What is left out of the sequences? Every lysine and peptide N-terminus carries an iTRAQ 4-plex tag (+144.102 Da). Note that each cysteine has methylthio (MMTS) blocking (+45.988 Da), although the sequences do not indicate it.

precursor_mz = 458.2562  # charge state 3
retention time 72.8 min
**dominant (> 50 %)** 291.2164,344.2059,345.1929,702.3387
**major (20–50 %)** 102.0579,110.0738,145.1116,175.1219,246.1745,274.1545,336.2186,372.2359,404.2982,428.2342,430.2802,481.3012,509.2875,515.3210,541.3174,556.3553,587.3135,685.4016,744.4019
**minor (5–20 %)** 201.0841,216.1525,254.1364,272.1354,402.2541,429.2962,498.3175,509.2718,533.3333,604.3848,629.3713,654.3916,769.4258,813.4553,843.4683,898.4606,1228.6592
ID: EAIEDIINRR
Estimated confidence: confident, 99%
Could also be: none found
Mods: only the fixed ones
Bonds covered: 5 of 9
Protein: Uncharacterized protein (DN052_02650, A0A2W1K5H1)
Location: 9-18
Species: Acidithiobacillus ferrooxidans
Neutral mass: 1371.747 Da
Residues whose order the peaks leave open: I3-E4, I6-R9
Interpreted peaks: y1 at 175.12 | y5++ at 336.22 | b1 at 274.15 | b2 at 345.19 | b4 at 587.31 | b5 at 702.34 | y3-NH3 at 428.23 | y4-NH3 at 541.32 | y5-NH3 at 654.39 | y6-NH3 at 769.43 | y7-NH3 at 898.46 | a3 at 430.28 | cleaved tag at 145.11

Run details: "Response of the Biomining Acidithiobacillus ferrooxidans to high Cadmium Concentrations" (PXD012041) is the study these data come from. The biological material was derived from Acidithiobacillus ferrooxidans ATCC 53993. The sample: strain: ATCC 53993; material: cells; itraq mix: control (114), adapted to 100 mM CdSO4 (115), 60 min shock in 75 mM CdSO4 (116). Peptides were generated by digestion with trypsin. Mass spectrometer used: TripleTOF 5600.